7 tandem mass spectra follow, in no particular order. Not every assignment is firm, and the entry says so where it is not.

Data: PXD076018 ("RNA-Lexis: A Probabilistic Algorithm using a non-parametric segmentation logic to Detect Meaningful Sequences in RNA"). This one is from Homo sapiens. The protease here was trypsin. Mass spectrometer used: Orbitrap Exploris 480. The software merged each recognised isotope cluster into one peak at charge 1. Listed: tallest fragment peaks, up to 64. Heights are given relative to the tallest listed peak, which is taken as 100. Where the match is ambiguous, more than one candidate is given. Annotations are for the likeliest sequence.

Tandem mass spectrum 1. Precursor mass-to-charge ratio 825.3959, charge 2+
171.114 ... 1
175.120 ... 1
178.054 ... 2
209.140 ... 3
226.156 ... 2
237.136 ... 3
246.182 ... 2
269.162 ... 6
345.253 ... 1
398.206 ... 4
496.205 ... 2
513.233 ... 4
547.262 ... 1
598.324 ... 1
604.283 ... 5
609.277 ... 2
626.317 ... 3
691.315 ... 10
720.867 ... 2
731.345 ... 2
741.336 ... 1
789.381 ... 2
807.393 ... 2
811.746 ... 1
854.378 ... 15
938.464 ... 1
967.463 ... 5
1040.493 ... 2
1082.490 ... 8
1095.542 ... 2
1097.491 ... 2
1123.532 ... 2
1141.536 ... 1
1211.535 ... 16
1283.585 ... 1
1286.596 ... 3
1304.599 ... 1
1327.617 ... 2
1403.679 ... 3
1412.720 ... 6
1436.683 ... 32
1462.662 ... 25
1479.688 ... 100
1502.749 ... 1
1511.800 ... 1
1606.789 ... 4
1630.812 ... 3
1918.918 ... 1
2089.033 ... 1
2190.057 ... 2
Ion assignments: 175.120 -> y1 +R; 547.262 -> y7; 604.283 -> y8 +G; 691.315 -> y9 +S; 854.378 -> y10 +Y; 967.463 -> y11 +I; 1082.490 -> y12 +D; 1211.535 -> y13 +E; 1479.688 -> y15 +PK(carb); 171.114 -> b2 +AV; 1462.662 -> y15-NH3; 731.345 -> y15-H2O 2+; 269.162 -> int PK(carb); 398.206 -> int PK(carb)E; 513.233 -> int PK(carb)ED; 626.317 -> int PK(carb)EDI; 789.381 -> int PK(carb)EDIY
Candidate: AVPK(carb)EDIYSGGGGGGSR 0.90

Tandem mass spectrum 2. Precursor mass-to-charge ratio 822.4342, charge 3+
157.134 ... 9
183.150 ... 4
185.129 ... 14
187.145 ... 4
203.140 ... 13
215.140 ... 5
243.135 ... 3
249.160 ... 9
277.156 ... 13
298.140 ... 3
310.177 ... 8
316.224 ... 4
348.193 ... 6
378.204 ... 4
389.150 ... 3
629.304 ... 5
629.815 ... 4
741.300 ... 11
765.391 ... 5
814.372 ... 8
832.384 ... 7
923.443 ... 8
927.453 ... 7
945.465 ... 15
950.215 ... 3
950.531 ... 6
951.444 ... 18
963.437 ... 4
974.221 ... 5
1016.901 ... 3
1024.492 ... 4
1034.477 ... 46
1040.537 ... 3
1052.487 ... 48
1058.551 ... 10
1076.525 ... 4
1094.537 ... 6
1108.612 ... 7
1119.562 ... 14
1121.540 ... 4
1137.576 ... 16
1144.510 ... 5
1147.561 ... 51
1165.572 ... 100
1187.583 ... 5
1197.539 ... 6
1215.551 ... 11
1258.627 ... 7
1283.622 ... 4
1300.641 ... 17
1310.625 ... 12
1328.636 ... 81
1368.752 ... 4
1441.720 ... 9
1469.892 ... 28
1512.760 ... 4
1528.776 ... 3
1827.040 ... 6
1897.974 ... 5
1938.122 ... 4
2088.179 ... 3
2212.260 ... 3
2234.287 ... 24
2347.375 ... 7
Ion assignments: no assignments
Candidate: none found

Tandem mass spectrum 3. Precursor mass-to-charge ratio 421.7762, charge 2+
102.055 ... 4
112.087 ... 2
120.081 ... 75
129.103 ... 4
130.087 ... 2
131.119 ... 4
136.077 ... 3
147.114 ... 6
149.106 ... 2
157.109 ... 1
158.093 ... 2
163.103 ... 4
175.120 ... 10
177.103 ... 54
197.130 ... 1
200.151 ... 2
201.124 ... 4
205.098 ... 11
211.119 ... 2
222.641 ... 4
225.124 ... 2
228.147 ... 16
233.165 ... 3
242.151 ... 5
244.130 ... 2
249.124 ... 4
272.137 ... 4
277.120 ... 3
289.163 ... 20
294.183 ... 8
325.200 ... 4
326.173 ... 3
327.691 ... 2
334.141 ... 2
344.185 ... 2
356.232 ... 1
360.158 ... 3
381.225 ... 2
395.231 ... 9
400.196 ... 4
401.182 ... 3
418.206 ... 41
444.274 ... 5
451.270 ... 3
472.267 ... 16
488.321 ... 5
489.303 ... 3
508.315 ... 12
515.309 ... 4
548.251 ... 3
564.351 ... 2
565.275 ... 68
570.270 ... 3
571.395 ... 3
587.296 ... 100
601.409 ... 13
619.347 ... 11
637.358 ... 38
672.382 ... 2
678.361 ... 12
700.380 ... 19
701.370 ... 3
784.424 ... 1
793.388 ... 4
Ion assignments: no assignments
Candidate: no confident match

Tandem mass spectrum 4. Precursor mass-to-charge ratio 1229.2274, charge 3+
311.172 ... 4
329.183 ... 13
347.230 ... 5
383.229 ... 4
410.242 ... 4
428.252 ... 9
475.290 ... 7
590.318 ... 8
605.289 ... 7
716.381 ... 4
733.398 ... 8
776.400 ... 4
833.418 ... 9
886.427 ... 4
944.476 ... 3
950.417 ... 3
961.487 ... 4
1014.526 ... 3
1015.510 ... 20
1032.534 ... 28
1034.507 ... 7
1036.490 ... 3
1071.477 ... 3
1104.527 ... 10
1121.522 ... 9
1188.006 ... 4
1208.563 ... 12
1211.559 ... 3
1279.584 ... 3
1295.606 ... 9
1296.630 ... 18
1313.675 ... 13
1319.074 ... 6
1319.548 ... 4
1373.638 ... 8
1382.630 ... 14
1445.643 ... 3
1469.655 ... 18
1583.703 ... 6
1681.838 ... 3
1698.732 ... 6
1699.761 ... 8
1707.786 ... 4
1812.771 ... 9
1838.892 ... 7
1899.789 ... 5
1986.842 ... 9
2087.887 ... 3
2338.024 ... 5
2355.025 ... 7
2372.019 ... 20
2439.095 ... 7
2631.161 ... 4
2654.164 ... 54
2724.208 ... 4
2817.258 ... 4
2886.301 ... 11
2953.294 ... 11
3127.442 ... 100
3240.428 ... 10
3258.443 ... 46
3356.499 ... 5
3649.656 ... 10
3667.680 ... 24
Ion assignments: 347.230 -> y3 +LSK; 475.290 -> y4 +Q; 590.318 -> y5 +D; 776.400 -> y6 +W; 833.418 -> y7 +G; 1034.507 -> y9 +NS; 1121.522 -> y10 +S; 1208.563 -> y11 +S; 1295.606 -> y12 +S; 1382.630 -> y13 +S; 1469.655 -> y14 +S; 1583.703 -> y15 +N; 1698.732 -> y16 +N(deam); 1812.771 -> y17 +N; 1899.789 -> y18 +S; 950.417 -> y18 2+; 1986.842 -> y19 +S; 2087.887 -> y20 +T; 2654.164 -> y26; 2953.294 -> y29 +PMA; 3258.443 -> y32 +PAH; 329.183 -> b3 +QSL; 428.252 -> b4 +V; 733.398 -> b7 +PAH; 961.487 -> b9 +PM; 1032.534 -> b10 +A; 1313.675 -> b13 +PPS; 2355.025 -> y23-H2O; 1319.074 -> y26-NH3 2+; 3240.428 -> y32-H2O; 311.172 -> b3-H2O; 410.242 -> b4-H2O; 716.381 -> b7-NH3; 944.476 -> b9-NH3; 1014.526 -> b10-H2O; 1015.510 -> b10-NH3; 1681.838 -> b17-H2O; 605.289 -> int PAHPMA
Candidate: QSLVPAHPMAPPSPSTTSSNN(deam)NSSSSSNSGWDQLSK 0.80 / QSLVPAHPMAPPSPSTTSSN(deam)NNSSSSSNSGWDQLSK 0.10 / QSLVPAHPMAPPSPSTTSSNNN(deam)SSSSSNSGWDQLSK 0.10
These differ only in where the modification sits.

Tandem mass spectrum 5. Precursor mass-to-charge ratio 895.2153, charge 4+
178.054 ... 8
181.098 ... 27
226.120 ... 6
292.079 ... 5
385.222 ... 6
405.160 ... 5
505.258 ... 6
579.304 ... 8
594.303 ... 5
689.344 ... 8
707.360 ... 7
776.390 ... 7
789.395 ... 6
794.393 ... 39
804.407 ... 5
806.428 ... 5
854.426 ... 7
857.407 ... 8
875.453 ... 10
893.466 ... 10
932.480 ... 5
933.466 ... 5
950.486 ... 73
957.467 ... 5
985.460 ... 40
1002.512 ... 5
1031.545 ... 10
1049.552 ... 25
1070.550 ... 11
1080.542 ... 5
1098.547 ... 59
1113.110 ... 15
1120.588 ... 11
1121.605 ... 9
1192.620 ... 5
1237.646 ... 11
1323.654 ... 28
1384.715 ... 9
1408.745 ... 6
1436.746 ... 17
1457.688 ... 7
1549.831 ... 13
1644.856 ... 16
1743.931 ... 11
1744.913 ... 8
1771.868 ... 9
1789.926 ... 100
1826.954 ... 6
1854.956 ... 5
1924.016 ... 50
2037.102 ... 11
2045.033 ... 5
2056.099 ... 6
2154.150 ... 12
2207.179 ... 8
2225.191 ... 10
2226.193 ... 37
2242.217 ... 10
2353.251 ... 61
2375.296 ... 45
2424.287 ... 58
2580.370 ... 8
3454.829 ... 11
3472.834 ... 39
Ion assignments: no assignments
Candidate: none found

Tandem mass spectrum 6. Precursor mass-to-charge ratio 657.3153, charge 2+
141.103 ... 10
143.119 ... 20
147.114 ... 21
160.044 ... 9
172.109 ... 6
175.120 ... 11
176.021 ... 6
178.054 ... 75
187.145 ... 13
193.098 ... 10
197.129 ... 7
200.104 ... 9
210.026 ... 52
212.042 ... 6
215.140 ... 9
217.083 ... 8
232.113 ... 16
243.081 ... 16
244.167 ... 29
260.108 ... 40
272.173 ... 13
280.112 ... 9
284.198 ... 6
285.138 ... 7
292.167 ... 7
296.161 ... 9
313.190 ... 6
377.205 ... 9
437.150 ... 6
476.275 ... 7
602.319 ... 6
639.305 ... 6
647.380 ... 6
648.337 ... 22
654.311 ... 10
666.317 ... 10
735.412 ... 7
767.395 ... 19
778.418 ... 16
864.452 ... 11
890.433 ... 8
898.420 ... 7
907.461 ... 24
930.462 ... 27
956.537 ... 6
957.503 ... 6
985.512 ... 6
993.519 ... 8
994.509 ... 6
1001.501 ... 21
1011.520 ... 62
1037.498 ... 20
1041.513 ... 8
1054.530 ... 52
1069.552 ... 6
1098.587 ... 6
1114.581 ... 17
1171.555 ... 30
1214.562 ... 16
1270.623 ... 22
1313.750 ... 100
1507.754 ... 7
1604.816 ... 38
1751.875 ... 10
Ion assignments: 147.114 -> y1 +K; 377.205 -> y3 +TE; 476.275 -> y4 +V; 647.380 -> y5 +K(carb); 778.418 -> y6 +M; 907.461 -> y7 +E; 1054.530 -> y8 +F; 1214.562 -> y9 +C(cam); 260.108 -> b2 +VC(cam); 890.433 -> y7-NH3; 1037.498 -> y8-NH3; 232.113 -> a2; 437.150 -> int C(cam)FE
Candidate: VC(cam)FEMK(carb)VTEK 0.90

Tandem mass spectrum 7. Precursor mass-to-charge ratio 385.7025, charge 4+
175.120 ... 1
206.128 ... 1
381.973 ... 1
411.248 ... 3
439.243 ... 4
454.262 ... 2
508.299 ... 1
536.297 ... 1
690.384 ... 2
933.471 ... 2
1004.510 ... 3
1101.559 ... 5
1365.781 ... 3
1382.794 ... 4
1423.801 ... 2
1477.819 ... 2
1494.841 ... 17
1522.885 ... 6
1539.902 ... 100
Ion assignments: 690.384 -> y6; 933.471 -> y9 +AGD; 1004.510 -> y10 +A; 1101.559 -> y11 +P; 439.243 -> b5; 536.297 -> b6 +P; 411.248 -> a5; 508.299 -> a6
Candidate: GRPGAPAAGDGKTEQK 0.90